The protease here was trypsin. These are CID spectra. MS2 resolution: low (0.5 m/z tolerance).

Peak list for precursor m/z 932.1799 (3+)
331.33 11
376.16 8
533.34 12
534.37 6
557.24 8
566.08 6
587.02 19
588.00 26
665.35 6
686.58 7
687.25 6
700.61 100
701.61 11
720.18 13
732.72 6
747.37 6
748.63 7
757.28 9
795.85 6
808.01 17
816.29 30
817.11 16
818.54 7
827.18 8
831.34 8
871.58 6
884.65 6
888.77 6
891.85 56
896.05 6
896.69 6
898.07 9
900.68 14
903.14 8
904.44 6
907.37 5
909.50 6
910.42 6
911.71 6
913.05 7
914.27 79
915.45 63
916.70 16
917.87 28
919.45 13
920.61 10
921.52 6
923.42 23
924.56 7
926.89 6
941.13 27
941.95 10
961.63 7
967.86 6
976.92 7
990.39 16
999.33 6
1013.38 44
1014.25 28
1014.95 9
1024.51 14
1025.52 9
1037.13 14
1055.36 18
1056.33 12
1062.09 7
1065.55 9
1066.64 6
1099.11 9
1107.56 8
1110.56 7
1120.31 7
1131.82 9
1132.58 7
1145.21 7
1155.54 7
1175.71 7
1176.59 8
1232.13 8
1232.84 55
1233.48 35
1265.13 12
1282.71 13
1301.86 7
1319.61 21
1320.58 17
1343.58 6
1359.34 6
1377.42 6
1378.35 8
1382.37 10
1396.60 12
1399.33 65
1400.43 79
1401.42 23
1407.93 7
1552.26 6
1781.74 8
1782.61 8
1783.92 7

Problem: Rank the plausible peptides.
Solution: [+229.1629]-TPEEIDVPATIPEK[+229.1629]PGELSASR - secure, 99%

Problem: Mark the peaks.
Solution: 700.61 (y11^2+), 914.27 (b6), 891.85 (y15^2+), 1232.84 (y21^2+), 1013.38 (b7), 816.29 (y8), 1014.25 (b7 isotope), 941.13 (y16^2+), 1055.36 (y18^2+), 817.11 (y8 isotope), 1282.71 (b10), 533.34 (y5), 1131.82 (b17^2+), 757.28 (y12^2+), 557.24 (b3), 1781.74 (y15), 1782.61 (y15 isotope), 1155.54 (y9-18)

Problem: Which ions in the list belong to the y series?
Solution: y5, y8, y11, y12, y15, y16, y18 and y21.

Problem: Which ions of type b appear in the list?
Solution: b3, b6, b7, b10 and b17.